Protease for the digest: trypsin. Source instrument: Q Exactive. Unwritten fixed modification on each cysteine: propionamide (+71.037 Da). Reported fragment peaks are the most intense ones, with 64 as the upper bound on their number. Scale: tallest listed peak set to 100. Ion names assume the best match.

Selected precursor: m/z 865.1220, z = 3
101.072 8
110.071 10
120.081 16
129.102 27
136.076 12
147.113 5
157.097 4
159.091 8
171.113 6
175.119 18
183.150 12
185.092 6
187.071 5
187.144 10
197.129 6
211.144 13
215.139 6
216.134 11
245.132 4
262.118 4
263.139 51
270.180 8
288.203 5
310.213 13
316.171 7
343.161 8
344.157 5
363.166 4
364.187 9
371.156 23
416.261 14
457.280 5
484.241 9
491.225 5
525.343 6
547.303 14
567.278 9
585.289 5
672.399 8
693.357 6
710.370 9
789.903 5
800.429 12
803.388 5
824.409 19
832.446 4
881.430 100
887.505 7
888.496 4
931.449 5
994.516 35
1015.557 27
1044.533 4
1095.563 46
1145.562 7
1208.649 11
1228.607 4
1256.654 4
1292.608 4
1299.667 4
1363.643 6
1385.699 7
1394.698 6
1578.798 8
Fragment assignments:
175.119: y1
288.203: y2
416.261: y4
547.303: y5
710.370: y6
824.409: y7
881.430: y8
994.516: y9
1095.563: y10
1208.649: y11
1394.698: y13
1578.798: y15
789.903: y15++
216.134: b2
157.097: b3++
525.343: b5
887.505: b9
1015.557: b10
1256.654: b13
1385.699: b14
693.357: b14++
800.429: b16++
171.113: IG internal
183.150: PI-CO internal
185.092: PS internal
187.071: GE internal
187.144: LT-CO internal
197.129: LT-H2O internal
211.144: PI internal
215.139: LT internal
310.213: PIV internal
344.157: SGAQ internal
363.166: FSGA internal
371.156: PSGE internal
457.280: PIVF internal
484.241: PSGEL internal
585.289: PSGELT internal
101.072: imm Q
120.081: imm F
136.076: imm Y
Candidate: SKPIVFSGAQPSGELTIGNYMGALR (prob. 99%)
PTMs: none
Backbone bonds with an ion: 17 of 24
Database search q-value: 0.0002
Observed mass: 2592.344 Da